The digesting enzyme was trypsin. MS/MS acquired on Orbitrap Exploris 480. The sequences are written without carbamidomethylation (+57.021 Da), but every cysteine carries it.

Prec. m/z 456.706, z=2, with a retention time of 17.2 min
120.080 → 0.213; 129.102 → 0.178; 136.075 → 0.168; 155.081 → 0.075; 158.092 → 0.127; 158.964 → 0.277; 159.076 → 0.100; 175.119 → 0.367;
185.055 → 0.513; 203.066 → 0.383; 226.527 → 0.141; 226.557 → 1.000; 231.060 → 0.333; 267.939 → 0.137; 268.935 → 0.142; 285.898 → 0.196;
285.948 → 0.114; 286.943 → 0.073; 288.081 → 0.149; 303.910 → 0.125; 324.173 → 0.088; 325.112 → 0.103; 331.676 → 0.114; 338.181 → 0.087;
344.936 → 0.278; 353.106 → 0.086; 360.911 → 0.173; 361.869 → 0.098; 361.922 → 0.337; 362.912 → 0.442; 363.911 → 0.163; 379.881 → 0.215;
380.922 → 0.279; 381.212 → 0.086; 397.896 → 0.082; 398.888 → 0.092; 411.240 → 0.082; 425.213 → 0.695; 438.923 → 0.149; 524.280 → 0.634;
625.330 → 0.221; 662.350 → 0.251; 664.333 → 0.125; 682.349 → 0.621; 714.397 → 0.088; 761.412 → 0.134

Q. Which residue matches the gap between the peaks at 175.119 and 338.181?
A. That is a gap of 163.062, so it matches tyrosine (Y) (residue mass 163.063).

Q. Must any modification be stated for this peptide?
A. No, none to report.

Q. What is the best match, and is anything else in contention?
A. DDGTVSYR (99%)

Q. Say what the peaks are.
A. {"136.075": "Y immonium", "158.092": "y1-NH3", "175.119": "y1", "203.066": "a2", "231.060": "b2", "288.081": "b3", "338.181": "y2", "425.213": "y3", "524.280": "y4", "625.330": "y5", "664.333": "y6-H2O", "682.349": "y6"}